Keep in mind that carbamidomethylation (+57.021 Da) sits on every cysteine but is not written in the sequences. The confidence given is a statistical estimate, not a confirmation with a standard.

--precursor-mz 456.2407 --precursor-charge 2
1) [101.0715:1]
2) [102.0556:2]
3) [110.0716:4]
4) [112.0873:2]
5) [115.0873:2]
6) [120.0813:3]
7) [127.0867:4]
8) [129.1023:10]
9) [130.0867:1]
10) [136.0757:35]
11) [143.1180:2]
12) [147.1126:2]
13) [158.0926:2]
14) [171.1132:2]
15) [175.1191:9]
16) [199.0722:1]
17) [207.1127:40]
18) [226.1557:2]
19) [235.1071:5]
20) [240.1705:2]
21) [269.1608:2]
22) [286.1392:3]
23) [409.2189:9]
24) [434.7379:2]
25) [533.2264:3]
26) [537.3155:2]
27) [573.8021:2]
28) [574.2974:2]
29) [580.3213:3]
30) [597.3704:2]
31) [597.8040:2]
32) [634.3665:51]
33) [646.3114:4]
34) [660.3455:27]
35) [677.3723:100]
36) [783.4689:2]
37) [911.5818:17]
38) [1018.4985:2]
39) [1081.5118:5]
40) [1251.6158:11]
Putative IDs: {"AYPK(carb)AYR": 0.75, "something unlisted": 0.25}
Measured neutral mass: 910.467 Da
Ion assignments:
112.0873: imm R-NH3
136.0757: imm Y
158.0926: y1-NH3
175.1191: y1
207.1127: a2
235.1071: b2
269.1608: internal PK(carb)
409.2189: y3
574.2974: b5
580.3213: y4
660.3455: y5-NH3
677.3723: y5

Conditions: The analysed material came from Pseudomonas aeruginosa BWHPSA046. The sample: strain: PAO1; material: total cell lysate; extract: streptavidin enrichment of desthiobiotin-clicked proteins. Enzyme used for proteolysis: trypsin. The mass spectrometer was Q Exactive Plus. Fragments with a clear isotope pattern were recalculated as singly charged ions.